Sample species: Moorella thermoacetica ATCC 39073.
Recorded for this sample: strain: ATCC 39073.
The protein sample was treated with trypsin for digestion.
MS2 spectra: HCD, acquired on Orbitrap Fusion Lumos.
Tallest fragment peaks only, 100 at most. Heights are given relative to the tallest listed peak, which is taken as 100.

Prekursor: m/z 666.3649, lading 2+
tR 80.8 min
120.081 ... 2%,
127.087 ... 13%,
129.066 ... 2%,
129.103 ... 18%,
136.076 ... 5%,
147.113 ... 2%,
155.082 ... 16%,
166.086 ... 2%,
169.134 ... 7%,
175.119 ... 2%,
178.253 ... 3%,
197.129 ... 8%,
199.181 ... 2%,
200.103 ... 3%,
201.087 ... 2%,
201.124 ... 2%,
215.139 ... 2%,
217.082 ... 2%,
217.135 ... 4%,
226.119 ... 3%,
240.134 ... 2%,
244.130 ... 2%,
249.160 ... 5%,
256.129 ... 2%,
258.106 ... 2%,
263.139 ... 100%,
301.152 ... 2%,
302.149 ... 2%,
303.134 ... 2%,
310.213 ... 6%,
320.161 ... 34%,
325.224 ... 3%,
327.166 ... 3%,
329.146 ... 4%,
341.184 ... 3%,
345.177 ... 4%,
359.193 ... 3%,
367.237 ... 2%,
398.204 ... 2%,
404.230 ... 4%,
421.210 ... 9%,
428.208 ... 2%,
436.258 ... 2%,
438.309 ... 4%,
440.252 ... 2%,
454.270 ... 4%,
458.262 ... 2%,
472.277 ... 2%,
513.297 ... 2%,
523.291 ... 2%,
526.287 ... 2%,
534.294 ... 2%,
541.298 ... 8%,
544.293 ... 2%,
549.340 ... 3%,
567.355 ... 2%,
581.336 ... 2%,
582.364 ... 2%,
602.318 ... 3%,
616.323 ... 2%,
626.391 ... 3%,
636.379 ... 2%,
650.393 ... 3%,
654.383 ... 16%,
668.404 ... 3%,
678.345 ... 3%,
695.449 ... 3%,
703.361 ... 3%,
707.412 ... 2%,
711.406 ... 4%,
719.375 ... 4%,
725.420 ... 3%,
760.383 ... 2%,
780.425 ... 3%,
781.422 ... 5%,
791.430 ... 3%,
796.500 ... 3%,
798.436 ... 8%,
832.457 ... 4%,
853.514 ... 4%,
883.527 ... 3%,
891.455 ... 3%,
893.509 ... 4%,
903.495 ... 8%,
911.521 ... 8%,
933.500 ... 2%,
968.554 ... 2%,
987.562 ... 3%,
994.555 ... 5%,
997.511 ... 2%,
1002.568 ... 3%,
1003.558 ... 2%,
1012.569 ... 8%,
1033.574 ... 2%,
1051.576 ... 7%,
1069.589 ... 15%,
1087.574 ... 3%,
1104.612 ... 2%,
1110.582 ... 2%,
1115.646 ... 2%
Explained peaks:
166.086: y(1)+
263.139: y(2)+
320.161: y(3)+
421.210: y(4)+
534.294: y(5)+
678.345: y(7)+
791.430: y(8)+
1115.646: y(11)+
217.082: b(2)+
345.177: b(3)+
541.298: b(5)+
654.383: b(6)+
711.406: b(7)+
798.436: b(8)+
911.521: b(9)+
1012.569: b(10)+
1069.589: b(11)+
302.149: y(3)-H2O+
327.166: b(3)-H2O+
523.291: b(5)-H2O+
636.379: b(6)-H2O+
780.425: b(8)-H2O+
893.509: b(9)-H2O+
994.555: b(10)-H2O+
1051.576: b(11)-H2O+
626.391: a(6)+
883.527: a(9)+
127.087: internal GP-CO
155.082: internal GP
169.134: internal PV-CO
197.129: internal PV
201.124: internal SL
215.139: internal LT
244.130: internal DK
256.129: internal TGP
310.213: internal PVI
325.224: internal KPV
341.184: internal DKP
359.193: internal GSLT
367.237: internal PVIG
438.309: internal KPVI
440.252: internal DKPV
454.270: internal PVIGS
120.081: immonium F
Putative IDs:
1) TDKPVIGSLTGPF | 0.99
PTMs: none | Molecular formula: C61H98N14O19 | Error: +1.5 ppm | Bonds covered: 10 of 12 | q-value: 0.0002 | Observed mass: 1330.715 Da | Stretches of unproven order: T1-D2, P4-V5